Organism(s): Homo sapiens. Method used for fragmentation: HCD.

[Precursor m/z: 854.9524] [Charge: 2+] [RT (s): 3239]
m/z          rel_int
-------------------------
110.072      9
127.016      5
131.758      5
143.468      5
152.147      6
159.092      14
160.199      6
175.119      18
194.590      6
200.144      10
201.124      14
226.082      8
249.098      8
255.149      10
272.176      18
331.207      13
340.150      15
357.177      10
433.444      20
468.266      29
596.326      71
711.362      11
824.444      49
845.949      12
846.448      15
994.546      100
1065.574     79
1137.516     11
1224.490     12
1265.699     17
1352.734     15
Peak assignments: 175.119 (y1 +R); 331.207 (y3 +GV); 468.266 (y4 +H); 596.326 (y5 +Q); 711.362 (y6 +D); 824.444 (y7 +L); 994.546 (y9 +GL); 1065.574 (y10 +A); 1265.699 (y12 +SL); 1352.734 (y13 +S); 357.177 (b3 +QDL); 226.082 (b2-H2O); 340.150 (b3-NH3); 845.949 (p-H2O++); 846.448 (p-NH3++); 201.124 (int(LS)); 110.072 (H immonium)
Proposed sequence: QDLSSLAGLLDQHGVR 99%
Chemical formula: C72H121N23O25 | Explained intensity: 78% | Cleavages seen: 10 of 15